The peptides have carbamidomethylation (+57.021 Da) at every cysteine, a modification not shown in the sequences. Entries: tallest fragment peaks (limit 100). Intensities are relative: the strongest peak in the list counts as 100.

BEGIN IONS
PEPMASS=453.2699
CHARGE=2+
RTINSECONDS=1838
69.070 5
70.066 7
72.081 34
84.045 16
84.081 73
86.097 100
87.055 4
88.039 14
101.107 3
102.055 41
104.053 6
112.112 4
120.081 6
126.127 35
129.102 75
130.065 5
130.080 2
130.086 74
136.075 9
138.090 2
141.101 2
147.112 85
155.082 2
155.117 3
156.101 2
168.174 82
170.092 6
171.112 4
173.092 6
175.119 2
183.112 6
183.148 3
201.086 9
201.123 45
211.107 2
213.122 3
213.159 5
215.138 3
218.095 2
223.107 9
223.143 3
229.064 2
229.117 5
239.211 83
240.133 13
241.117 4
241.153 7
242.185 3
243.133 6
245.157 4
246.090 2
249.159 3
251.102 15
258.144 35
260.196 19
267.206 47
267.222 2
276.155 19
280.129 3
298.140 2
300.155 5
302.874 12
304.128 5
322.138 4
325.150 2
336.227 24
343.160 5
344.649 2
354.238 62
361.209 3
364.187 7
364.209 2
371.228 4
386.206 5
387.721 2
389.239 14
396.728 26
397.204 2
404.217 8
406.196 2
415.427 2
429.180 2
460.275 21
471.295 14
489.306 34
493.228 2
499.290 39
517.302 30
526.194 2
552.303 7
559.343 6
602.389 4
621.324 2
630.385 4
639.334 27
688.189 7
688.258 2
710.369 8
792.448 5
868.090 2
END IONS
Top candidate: [Acetyl]-VVYILEK, fairly confident, 85% or something unlisted, doubtful, 15%
Modified residues: acetylation on the N-terminus | Theoretical neutral mass: 904.5270 Da | Error: -1.9 ppm | Bonds covered: 5 of 6 | Protein match: DIS3-like exonuclease 2 (Dis3l2, Q8CI75) | Position in protein: 233-239 | Protein's organism: Mus musculus | Observed mass: 904.525 Da | Residues the ladder does not order: V1-V2
Peak labels: 72.081 (imm. V), 84.045 (imm. E-H2O), 84.081 (imm. K-NH3), 86.097 (imm. L/I), 101.107 (imm. K), 102.055 (imm. E), 129.102 (y1-H2O), 130.086 (y1-NH3), 136.075 (imm. Y), 147.112 (y1), 213.159 (a2), 223.143 (b2-H2O), 241.153 (b2), 258.144 (y2-H2O), 276.155 (y2), 371.228 (y3-H2O), 386.206 (b3-H2O), 389.239 (y3), 404.217 (b3), 489.306 (a4), 499.290 (b4-H2O), 517.302 (b4), 602.389 (a5), 630.385 (b5)

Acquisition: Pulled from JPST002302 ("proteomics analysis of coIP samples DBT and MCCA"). Biological source: Mus musculus. Conditions of this sample: treatment: anti-MCCA antibody pull-down. The protease here was trypsin. Spectra were recorded on Q Exactive using HCD fragmentation.